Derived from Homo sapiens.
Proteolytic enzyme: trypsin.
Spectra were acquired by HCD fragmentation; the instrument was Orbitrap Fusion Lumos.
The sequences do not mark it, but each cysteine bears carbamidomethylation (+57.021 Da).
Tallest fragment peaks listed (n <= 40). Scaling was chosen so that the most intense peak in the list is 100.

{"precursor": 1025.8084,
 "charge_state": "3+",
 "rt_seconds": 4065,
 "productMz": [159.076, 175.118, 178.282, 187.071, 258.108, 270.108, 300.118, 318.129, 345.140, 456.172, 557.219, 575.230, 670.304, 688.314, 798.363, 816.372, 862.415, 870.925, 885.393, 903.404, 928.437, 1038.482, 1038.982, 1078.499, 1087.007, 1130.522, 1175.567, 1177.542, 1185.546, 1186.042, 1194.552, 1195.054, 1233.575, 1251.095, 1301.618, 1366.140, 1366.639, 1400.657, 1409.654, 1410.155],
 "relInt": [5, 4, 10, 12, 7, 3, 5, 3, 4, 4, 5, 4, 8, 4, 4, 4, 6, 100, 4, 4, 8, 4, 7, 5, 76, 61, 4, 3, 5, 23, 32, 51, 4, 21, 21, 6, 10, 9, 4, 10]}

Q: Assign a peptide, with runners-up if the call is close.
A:
* GEASETLQSPGYDPSRPESFFQQSFQR	0.99

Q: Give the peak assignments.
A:
159.076 → a2
175.118 → y1
187.071 → b2
258.108 → b3
300.118 → int DPS
318.129 → int SET
345.140 → b4
456.172 → b5-H2O
557.219 → b6-H2O
575.230 → b6
670.304 → b7-H2O
688.314 → b7
798.363 → b8-H2O
816.372 → b8
862.415 → y14-NH3++
870.925 → y14++
885.393 → b9-H2O
903.404 → b9
928.437 → y15++
1038.482 → y17++
1038.982 → y17++ 13C
1078.499 → y18-NH3++
1087.007 → y18++
1130.522 → y19++
1185.546 → y20-H2O++
1186.042 → y20-NH3++
1194.552 → y20++
1195.054 → y20++ 13C
1251.095 → y21++
1301.618 → y22++
1366.140 → y23++
1366.639 → y23++ 13C
1400.657 → y11
1409.654 → y24++
1410.155 → y24++ 13C

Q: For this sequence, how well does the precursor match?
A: Since the calculated m/z is 1025.8075, the error works out to +0.9 ppm.

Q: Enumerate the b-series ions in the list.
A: b2, b3, b4, b6, b7, b8 and b9.

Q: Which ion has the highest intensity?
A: The signal at m/z 870.925 is annotated y14++: the last 14 residues (PSRPESFFQQSFQR), charge 2+.